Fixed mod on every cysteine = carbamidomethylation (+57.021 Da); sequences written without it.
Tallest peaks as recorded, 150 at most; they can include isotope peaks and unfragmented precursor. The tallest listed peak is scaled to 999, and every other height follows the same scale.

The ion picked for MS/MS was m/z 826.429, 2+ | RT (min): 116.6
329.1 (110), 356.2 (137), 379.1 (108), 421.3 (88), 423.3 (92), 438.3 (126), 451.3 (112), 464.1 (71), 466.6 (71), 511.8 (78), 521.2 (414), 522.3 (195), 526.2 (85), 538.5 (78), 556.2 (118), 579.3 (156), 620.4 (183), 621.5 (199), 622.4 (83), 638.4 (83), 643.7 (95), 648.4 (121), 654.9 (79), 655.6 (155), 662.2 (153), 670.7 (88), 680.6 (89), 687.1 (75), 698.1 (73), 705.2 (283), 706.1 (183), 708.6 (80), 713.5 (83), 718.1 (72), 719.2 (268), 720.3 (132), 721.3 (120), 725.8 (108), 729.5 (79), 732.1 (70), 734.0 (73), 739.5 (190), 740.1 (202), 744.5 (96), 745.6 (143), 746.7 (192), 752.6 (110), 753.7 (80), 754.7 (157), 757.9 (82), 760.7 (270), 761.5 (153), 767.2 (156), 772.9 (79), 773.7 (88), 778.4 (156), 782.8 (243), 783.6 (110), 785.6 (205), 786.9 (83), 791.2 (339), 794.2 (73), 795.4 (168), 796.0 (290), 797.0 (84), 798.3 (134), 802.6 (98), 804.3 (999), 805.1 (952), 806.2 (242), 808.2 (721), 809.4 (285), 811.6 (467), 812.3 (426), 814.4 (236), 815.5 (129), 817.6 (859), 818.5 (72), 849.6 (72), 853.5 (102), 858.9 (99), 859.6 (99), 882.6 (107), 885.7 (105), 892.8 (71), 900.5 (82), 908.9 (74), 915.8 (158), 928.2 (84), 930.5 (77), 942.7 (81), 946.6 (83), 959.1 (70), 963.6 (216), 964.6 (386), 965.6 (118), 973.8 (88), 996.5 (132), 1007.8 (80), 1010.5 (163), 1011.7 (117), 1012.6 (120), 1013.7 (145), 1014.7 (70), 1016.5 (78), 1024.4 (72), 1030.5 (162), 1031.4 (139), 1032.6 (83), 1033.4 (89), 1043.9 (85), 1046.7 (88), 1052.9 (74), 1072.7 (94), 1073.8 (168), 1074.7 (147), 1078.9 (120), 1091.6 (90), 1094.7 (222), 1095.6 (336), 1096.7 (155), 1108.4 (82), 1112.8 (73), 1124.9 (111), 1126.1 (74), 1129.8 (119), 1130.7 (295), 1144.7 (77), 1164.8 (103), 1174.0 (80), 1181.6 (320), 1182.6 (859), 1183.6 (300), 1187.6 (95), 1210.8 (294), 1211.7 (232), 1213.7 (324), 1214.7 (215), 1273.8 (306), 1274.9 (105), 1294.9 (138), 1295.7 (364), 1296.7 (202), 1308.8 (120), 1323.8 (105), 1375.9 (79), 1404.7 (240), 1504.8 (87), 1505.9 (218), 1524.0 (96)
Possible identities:
1. (carb)-TALISLSRGMAEMTK (35%)
Observed mass: 1650.843 Da
Annotated peaks: {"329.1": "b3", "379.1": "y3", "579.3": "y5", "729.5": "b7", "767.2": "y7", "817.6": "parent-H2O++", "942.7": "b9", "1010.5": "y9", "1011.7": "y9 iso1", "1144.7": "b11", "1210.8": "y11", "1211.7": "y11 iso1", "1273.8": "b12", "1274.9": "b12 iso1", "1323.8": "y12", "1404.7": "b13"}

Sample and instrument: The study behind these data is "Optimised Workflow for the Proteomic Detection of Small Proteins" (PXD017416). Sample source (organism): Bacillus subtilis subsp. subtilis str. 168. Experimental condition: strain: 168 trp+; material: cells; extract: Lys-C digest; method: LTQ Orbitrap Elite, CID. Fragmentation technique: CID. Fragments were measured at unit resolution, so match them within 0.5 m/z.